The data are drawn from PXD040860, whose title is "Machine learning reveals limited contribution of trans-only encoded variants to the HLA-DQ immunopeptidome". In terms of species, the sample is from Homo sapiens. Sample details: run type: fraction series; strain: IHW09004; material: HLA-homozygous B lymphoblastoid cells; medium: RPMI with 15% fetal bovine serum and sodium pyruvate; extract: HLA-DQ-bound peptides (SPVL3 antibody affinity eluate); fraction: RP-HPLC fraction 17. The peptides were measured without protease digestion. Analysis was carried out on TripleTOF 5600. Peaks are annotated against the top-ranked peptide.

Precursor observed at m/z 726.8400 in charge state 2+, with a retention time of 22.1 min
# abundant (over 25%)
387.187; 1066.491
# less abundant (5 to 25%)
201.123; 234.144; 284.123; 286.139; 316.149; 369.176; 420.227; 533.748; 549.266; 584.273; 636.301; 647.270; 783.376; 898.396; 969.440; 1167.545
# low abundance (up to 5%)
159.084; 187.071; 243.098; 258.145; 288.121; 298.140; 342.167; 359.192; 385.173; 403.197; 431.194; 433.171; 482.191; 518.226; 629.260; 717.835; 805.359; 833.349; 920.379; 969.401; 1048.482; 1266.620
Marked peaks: 258.145 is y(3) | 298.140 is internal EAP | 369.176 is y(4)-18 | 387.187 is y(4) | 717.835 is prec-18^2 | 783.376 is y(8) | 898.396 is b(7) | 969.440 is b(8) | 1048.482 is b(9)-18 | 1066.491 is b(9) | 1266.620 is b(11)
Top candidate: WAWPEVEAPEAPA (good)
Modifications: none; Elemental formula: C69H93N15O20; Calculated monoisotopic mass: 1451.6721 Da; Precursor mass error: -4.6 ppm; Intensity explained: 52%; Cleavages seen: 6 of 12; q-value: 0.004; From protein: Meiotic recombination protein REC8 homolog (REC8, O95072); Species: Homo sapiens